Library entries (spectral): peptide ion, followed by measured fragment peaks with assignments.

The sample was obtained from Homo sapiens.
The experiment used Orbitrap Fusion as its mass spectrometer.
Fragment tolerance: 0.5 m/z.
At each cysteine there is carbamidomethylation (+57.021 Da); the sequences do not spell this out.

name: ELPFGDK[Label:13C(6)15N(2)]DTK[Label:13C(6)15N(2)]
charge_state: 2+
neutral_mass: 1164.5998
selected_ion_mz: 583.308
productMz: [110.10, 120.08, 129.08, 137.11, 155.07, 183.11, 197.08, 215.10, 216.12, 217.11, 225.08, 238.07, 243.11, 245.09, 256.11, 316.16, 371.13, 417.13, 424.15, 453.21, 462.34, 507.29, 553.26, 571.22, 573.97, 650.27, 651.26, 657.34, 668.37, 679.32, 680.26, 769.37, 808.41, 826.33, 827.35, 905.42, 911.43, 923.47, 924.42, 1027.53]
h: [402, 108, 195, 448, 340, 110, 219, 1000, 110, 435, 204, 90, 105, 159, 684, 111, 92, 152, 103, 106, 816, 172, 184, 106, 109, 210, 89, 87, 263, 472, 105, 91, 93, 576, 156, 109, 89, 660, 350, 88]
annotation: [null, "imm. F", null, "y_1-H2O", "y_1", null, null, "a_2", null, null, "b_2-H2O", "y_2-H2O", "b_2", null, "y_2", null, "y_3", null, null, "y_8-H2O 2+", "y_8 2+", "y_4", null, null, null, null, null, null, null, "y_6", "y_6 isotope", null, "y_7-H2O", "y_7", "y_7 isotope", "y_8-H2O", null, "y_8", "y_8 isotope", null]
Confidence: 99%

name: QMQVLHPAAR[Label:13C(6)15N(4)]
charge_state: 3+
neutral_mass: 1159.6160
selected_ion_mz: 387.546
productMz: [110.05, 120.10, 122.07, 141.06, 166.03, 167.07, 168.04, 169.07, 183.10, 184.07, 185.13, 200.18, 212.62, 214.08, 215.02, 223.07, 234.15, 235.14, 238.08, 240.13, 242.08, 243.03, 251.05, 256.12, 272.22, 281.16, 327.20, 370.15, 371.11, 406.24, 423.23, 424.24, 425.23, 433.25, 442.90, 469.15, 470.16, 561.33, 582.37, 674.37]
h: [808, 111, 77, 52, 90, 601, 50, 80, 97, 73, 284, 65, 147, 84, 58, 78, 55, 51, 73, 53, 131, 56, 94, 57, 53, 90, 152, 233, 106, 161, 62, 1000, 141, 52, 56, 156, 57, 132, 56, 108]
annotation: ["imm. H", null, null, null, null, "y_1-H2O", null, null, null, null, "y_1", null, "y_4 2+", null, null, null, null, null, "y_2-H2O", null, "b_2-H2O", null, null, "y_2", null, "y_5 2+", "y_3", "b_3-H2O", null, "y_4-H2O", null, "y_4", "y_4 isotope", null, null, "b_4-H2O", null, "y_5", "b_5-H2O", "y_6"]
Confidence: 99%

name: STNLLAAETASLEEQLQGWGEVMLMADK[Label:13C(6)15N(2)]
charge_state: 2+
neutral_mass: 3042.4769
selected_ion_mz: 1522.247
productMz: [204.06, 270.08, 284.12, 303.11, 341.16, 371.19, 388.15, 398.13, 416.15, 472.21, 529.24, 555.20, 565.25, 585.23, 599.19, 600.23, 613.12, 653.26, 654.24, 671.33, 716.29, 815.35, 854.46, 882.30, 884.31, 955.35, 1001.43, 1002.39, 1187.45, 1244.53, 1245.46, 1246.53, 1355.48, 1372.55, 1373.53, 1454.74, 1464.81, 1485.63, 1486.58, 1504.69]
h: [352, 337, 236, 332, 758, 281, 345, 254, 343, 688, 322, 275, 262, 728, 316, 336, 245, 242, 304, 281, 522, 300, 251, 232, 231, 276, 1000, 403, 464, 815, 773, 294, 318, 382, 239, 281, 245, 340, 274, 230]
annotation: [null, "y_2", null, "b_3", "y_3", null, "a_4", "b_4-H2O", "b_4", "y_4", "b_5", null, null, "y_5", null, "b_6", null, "b_7-H2O", "b_7-NH3", "b_7", "y_6", "y_7", null, null, "b_9-NH3", "b_10-NH3", "y_9", "y_9 isotope", "y_10", "y_11", "y_11 isotope", null, null, "y_12", "y_12 isotope", null, null, "y_13", "y_13 isotope", null]
Confidence: 99%

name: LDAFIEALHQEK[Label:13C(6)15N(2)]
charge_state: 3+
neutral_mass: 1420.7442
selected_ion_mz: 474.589
productMz: [137.10, 155.07, 157.11, 159.05, 183.06, 187.05, 191.10, 201.10, 215.10, 219.06, 229.10, 233.11, 243.09, 261.12, 266.06, 314.16, 322.19, 334.08, 394.22, 395.17, 412.17, 423.20, 450.20, 451.15, 488.39, 549.22, 550.19, 561.48, 579.24, 580.23, 662.33, 708.36, 733.37, 734.39, 844.35, 845.29, 862.40, 863.38, 975.49, 976.38]
h: [202, 251, 136, 285, 485, 316, 474, 583, 154, 327, 610, 480, 203, 151, 331, 163, 124, 313, 307, 460, 226, 173, 122, 187, 133, 688, 143, 136, 235, 122, 287, 135, 631, 223, 286, 175, 1000, 388, 457, 234]
annotation: ["y_1-H2O", "y_1", null, null, null, null, null, "a_2", null, null, "b_2", null, null, null, null, null, null, null, "y_3-H2O", "y_3-NH3", "y_3", null, null, null, "y_8 2+", "y_4", "y_4 isotope", null, null, null, "y_5", null, "y_6", "y_6 isotope", "y_7-H2O", "y_7-H2O isotope", "y_7", "y_7 isotope", "y_8", "y_8 isotope"]
Confidence: 99%

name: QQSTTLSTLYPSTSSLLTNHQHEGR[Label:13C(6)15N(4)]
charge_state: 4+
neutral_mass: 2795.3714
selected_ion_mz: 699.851
productMz: [157.04, 185.09, 242.10, 268.15, 372.18, 406.31, 415.37, 493.23, 508.29, 511.21, 546.32, 558.76, 599.45, 624.31, 636.33, 641.35, 695.04, 745.42, 773.37, 789.05, 789.85, 811.37, 812.36, 820.38, 828.69, 829.40, 830.30, 837.54, 838.41, 887.32, 888.23, 910.29, 919.06, 920.13, 970.39, 988.39, 989.36, 1101.43, 1102.46, 1214.55]
h: [74, 142, 147, 79, 80, 170, 89, 83, 112, 88, 93, 187, 77, 81, 120, 74, 135, 212, 138, 267, 87, 174, 87, 83, 209, 215, 90, 1000, 296, 118, 73, 82, 220, 79, 74, 279, 128, 261, 123, 87]
annotation: [null, "y_1", "y_2", null, null, null, null, null, "y_4", null, "b_5", "y_15 3+", null, null, "y_5", "b_6-H2O", "y_12 2+", "y_13 2+", "y_6", "y_14 2+", null, null, null, null, null, "b_8-H2O", "b_8-H2O isotope", "y_15 2+", null, "y_7", "y_7 isotope", null, "y_16 2+", null, "y_8-H2O", "y_8", "y_8 isotope", "y_9", "y_9 isotope", "y_10"]
Confidence: 99%